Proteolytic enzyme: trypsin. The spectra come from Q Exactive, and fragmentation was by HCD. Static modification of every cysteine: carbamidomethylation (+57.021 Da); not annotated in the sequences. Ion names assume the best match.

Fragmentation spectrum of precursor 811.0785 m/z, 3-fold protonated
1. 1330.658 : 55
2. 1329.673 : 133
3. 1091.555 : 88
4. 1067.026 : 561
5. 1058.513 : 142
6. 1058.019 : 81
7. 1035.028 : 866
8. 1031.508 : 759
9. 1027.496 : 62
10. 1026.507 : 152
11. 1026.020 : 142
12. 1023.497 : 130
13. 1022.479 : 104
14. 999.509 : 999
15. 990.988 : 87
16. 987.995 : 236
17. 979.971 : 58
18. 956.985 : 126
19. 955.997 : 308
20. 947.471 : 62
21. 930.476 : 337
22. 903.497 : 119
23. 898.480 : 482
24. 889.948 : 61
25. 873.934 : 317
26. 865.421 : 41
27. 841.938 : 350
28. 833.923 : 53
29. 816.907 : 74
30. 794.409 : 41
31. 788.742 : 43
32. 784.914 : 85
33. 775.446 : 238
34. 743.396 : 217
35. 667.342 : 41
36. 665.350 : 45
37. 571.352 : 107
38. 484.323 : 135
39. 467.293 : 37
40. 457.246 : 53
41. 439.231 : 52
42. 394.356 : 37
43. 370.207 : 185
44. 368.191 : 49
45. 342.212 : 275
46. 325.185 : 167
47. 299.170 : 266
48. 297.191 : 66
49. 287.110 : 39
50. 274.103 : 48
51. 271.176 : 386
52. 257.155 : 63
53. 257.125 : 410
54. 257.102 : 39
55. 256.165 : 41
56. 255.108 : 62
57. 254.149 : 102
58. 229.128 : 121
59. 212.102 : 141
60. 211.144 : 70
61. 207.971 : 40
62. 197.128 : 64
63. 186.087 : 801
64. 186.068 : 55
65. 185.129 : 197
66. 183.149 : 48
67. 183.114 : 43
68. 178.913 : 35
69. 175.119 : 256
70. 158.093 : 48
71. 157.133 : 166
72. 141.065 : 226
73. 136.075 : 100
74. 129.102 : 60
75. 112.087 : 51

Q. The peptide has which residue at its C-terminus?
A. Arginine, R.

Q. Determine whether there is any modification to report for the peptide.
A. Yes. Present: oxidation on M10.

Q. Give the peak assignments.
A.
  175.119 y(1) +R
  484.323 y(4) +PIV
  571.352 y(5) +S
  775.446 y(7) +GF
  903.497 y(8) +Q
  1329.673 y(12)
  665.350 y(12)++
  743.396 y(13)++ +R
  816.907 y(14)++ +M(+15.99)
  873.934 y(15)++ +N
  930.476 y(16)++ +I
  987.995 y(17)++ +D
  1031.508 y(18)++ +S
  1067.026 y(19)++ +A
  186.087 b(3) +GGA
  299.170 b(4) +L
  370.207 b(5) +A
  457.246 b(6) +S
  467.293 y(4)-NH3
  784.914 y(14)-CH4SO++
  841.938 y(15)-CH4SO++
  865.421 y(15)-NH3++
  898.480 y(16)-CH4SO++
  955.997 y(17)-CH4SO++
  999.509 y(18)-CH4SO++
  1035.028 y(19)-CH4SO++
  1058.019 y(19)-H2O++
  1058.513 y(19)-NH3++
  439.231 b(6)-H2O
  667.342 b(8)-H2O
  158.093 a(3)
  271.176 a(4)
  342.212 a(5)
  157.133 int. AL-CO
  183.149 int. PI-CO
  185.129 int. AL
  211.144 int. PI
  212.102 int. PN
  229.128 int. QQ-CO
  256.165 int. ALA
  257.125 int. QQ
  274.103 int. ASD
  112.087 imm R-NH3

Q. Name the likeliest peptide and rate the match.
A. GGALASDINM(+15.99)RPNSQQGFSPIVR (confidence 0.99)

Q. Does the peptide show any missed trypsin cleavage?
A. The peptide contains none.

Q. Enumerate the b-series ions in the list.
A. b3, b4, b5 and b6.

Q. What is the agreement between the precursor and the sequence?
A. With a calculated m/z of 811.0764, the error comes to +2.6 ppm.

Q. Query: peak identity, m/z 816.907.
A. m/z 816.907 = y(14)++; the last 14 residues (MRPNSQQGFSPIVR), charge 2+.